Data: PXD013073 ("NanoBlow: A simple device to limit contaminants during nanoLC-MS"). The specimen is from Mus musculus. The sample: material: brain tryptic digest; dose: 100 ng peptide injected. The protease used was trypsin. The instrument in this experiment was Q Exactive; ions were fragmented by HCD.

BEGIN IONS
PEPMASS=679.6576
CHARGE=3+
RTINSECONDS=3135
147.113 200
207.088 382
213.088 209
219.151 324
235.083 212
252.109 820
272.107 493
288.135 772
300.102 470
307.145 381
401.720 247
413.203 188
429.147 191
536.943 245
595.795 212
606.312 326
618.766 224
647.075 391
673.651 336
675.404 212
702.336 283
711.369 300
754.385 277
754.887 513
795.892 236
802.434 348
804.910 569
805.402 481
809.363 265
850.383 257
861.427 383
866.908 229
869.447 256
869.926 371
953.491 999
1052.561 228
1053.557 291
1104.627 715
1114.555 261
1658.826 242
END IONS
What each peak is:
147.113 → y1 +K
307.145 → y2 +C[Carbamidomethyl]
606.312 → y4 +WL
802.434 → y6 +PV
401.720 → y6(2+)
754.385 → y12(2+)
804.910 → y13(2+) +T
300.102 → b3 +C[Pyro-carbamidomethyl]GV
429.147 → b4 +E
809.363 → b14(2+)
272.107 → a3
673.651 → precursor-18(3+)
Likeliest peptide: C[Pyro-carbamidomethyl]GVETSNNRPHPVWLC[Carbamidomethyl]K, likely, 70%